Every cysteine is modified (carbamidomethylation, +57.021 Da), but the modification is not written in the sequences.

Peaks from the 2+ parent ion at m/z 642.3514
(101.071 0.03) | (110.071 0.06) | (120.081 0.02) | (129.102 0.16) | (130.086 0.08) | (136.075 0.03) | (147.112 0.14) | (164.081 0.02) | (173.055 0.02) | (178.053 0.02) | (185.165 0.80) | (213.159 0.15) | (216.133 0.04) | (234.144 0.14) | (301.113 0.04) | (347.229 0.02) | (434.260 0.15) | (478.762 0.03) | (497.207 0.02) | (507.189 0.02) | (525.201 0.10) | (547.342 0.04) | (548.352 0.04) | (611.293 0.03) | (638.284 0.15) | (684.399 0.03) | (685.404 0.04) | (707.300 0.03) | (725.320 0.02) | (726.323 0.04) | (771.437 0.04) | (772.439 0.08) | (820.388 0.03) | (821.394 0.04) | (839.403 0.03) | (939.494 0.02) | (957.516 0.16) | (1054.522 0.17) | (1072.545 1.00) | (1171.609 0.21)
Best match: LVN(deam)GQSHISLSK
Conf.: 95%
PTMs: deamidation on N3
Chemical formula: C55H94N16O19
Mass error: +0.1 ppm
Share of listed intensity explained: 50%
Backbone bonds with an ion: 9 of 11
Observed mass: 1282.688 Da
Order not fixed by the main ion series: L1-V2, G4-Q5
Annotated peaks:
(101.071 0.03) = immonium Q | (110.071 0.06) = immonium H | (120.081 0.02) = ? | (129.102 0.16) = y1-H2O | (130.086 0.08) = y1-NH3 | (136.075 0.03) = ? | (147.112 0.14) = y1 | (164.081 0.02) = ? | (173.055 0.02) = int(N(deam)G) | (178.053 0.02) = ? | (185.165 0.80) = a2 | (213.159 0.15) = b2 | (216.133 0.04) = y2-H2O | (234.144 0.14) = y2 | (301.113 0.04) = int(N(deam)GQ) | (347.229 0.02) = y3 | (434.260 0.15) = y4 | (478.762 0.03) = y9²⁺ | (497.207 0.02) = ? | (507.189 0.02) = ? | (525.201 0.10) = ? | (547.342 0.04) = y5 | (548.352 0.04) = ? | (611.293 0.03) = ? | (638.284 0.15) = ? | (684.399 0.03) = y6 | (685.404 0.04) = ? | (707.300 0.03) = ? | (725.320 0.02) = ? | (726.323 0.04) = ? | (771.437 0.04) = y7 | (772.439 0.08) = ? | (820.388 0.03) = ? | (821.394 0.04) = ? | (839.403 0.03) = ? | (939.494 0.02) = y9-NH3 | (957.516 0.16) = ? | (1054.522 0.17) = y10-NH3 | (1072.545 1.00) = ? | (1171.609 0.21) = ?

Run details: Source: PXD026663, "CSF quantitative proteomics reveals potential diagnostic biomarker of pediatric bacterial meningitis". The sample material stems from Homo sapiens. Sample details: material: cerebrospinal fluid. The proteins had been digested by trypsin. Run on Q Exactive. Fragment peaks have been charge-reduced to 1+ wherever their charge could be determined.